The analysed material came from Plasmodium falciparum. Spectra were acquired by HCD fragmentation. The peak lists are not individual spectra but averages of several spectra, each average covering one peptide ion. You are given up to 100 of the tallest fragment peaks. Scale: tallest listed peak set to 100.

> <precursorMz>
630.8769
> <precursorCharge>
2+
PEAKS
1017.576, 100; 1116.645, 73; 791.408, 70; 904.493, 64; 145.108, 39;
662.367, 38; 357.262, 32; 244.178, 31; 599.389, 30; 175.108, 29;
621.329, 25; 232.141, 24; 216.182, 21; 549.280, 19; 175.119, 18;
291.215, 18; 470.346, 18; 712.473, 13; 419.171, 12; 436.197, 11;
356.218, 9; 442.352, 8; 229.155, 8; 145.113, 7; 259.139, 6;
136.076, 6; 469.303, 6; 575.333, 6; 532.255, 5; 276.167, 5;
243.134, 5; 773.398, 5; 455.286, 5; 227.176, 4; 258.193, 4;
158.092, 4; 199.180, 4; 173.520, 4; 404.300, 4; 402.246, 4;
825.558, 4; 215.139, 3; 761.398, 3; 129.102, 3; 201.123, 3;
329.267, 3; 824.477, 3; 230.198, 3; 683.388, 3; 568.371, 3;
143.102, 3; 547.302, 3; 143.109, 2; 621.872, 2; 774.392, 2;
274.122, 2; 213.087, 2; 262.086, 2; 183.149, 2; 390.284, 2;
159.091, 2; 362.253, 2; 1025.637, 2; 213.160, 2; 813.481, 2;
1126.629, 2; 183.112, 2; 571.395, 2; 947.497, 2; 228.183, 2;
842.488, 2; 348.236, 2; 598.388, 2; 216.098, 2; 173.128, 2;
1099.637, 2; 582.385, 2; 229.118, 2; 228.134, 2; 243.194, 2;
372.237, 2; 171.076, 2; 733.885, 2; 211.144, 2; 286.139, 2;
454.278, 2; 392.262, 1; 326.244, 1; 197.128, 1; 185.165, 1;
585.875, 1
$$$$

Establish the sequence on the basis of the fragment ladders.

The neutral mass calculated from the precursor m/z 630.8769 and charge 2+ is 1259.739 Da.

y series read C-terminus first; origin at water plus a proton (19.018):
y1 175.119: +156.101 = R
y2 276.167: +101.048 = T
y? 436.197: +160.030 = maybe C + G; order not shown
y? 549.280: +113.083 = L/I
y? 662.367: +113.087 = L/I
y? 791.408: +129.041 = E
y? 904.493: +113.085 = L/I
y? 1017.576: +113.083 = L/I
The gap from the last y ion to the whole peptide (MH+) is 243.17, which corresponds to V with the terminal +144.10

In the b series, reading runs from the N-terminus and begins at a proton (1.007):
b1 244.178: +243.171 = V with the terminal +144.10
b2 357.262: +113.084 = L/I
b3 470.346: +113.084 = L/I
b4 599.389: +129.043 = E
b5 712.473: +113.084 = L/I
b6 825.558: +113.085 = L/I
Subtracting water and the last b ion from MH+: 417.18 = residues not identified by this step

Together the steps give [iTRAQ4plex]-VLLELL{160.030}TR, with each open stretch written as its mass. Read L as L or I.

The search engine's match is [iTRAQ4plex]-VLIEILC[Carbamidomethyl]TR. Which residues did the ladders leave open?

160.030 = C[Carbamidomethyl] (calculated 160.031)
Total: 1259.739 Da calculated, 1259.739 Da from the precursor.

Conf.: secure, 99%
Peak labels:
| m/z | ion |
|---|---|
| 145.108 | whole tag |
| 158.092 | y1-NH3+ |
| 175.119 | y1+ |
| 199.180 | internal LI-CO |
| 215.139 | internal IE-CO |
| 216.182 | a1+ |
| 227.176 | internal LI |
| 243.134 | internal IE |
| 244.178 | b1+ |
| 259.139 | y2-NH3+ |
| 262.086 | internal C[Carbamidomethyl]T |
| 274.122 | internal LC[Carbamidomethyl] |
| 276.167 | y2+ |
| 329.267 | a2+ |
| 356.218 | internal LIE |
| 357.262 | b2+ |
| 419.171 | y3-NH3+ |
| 436.197 | y3+ |
| 442.352 | a3+ |
| 469.303 | internal LIEI |
| 470.346 | b3+ |
| 532.255 | y4-NH3+ |
| 549.280 | y4+ |
| 571.395 | a4+ |
| 599.389 | b4+ |
| 621.872 | precursor-H2O++ |
| 662.367 | y5+ |
| 712.473 | b5+ |
| 773.398 | y6-H2O+ |
| 774.392 | y6-H2O+ isotope |
| 791.408 | y6+ |
| 825.558 | b6+ |
| 904.493 | y7+ |
| 1017.576 | y8+ |